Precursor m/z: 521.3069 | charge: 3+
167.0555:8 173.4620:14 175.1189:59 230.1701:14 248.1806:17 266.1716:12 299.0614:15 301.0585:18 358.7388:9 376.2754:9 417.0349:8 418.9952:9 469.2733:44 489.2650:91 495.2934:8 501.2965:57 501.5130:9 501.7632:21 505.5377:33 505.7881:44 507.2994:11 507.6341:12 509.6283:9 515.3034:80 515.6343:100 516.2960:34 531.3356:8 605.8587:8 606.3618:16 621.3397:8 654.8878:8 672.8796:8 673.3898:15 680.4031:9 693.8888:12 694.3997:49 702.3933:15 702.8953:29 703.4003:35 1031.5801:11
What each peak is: 175.1189 y1 | 531.3356 y4 | 266.1716 y4(2+) | 358.7388 b2(2+) | 1031.5801 b5 | 516.2960 b5(2+) | 694.3997 b8(2+) | 515.3034 precursor-18(3+) | 515.6343 precursor-17(3+) | 230.1701 tag ion
Suggested sequence: (tmt)-K(tmt)EAEDSLRR
Estimated confidence: fairly confident, 90%
Monoisotopic mass: 1560.8989 Da
Precursor error: -0.1 ppm
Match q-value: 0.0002
Protein's organism: Homo sapiens
Neutral mass: 1560.899 Da
Stretches of unproven order: K1-E2, A3-D5, S6-R8

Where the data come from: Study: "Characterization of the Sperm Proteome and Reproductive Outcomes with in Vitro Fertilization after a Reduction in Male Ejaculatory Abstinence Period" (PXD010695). The origin of the sample is Homo sapiens. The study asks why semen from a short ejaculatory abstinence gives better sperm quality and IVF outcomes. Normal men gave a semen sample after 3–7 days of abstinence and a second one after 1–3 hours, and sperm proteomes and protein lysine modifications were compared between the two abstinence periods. The sample: material: sperm from semen; clinical group: normal. Proteins were cut into peptides with trypsin. The instrument in this experiment was Orbitrap Fusion; ions were fragmented by HCD.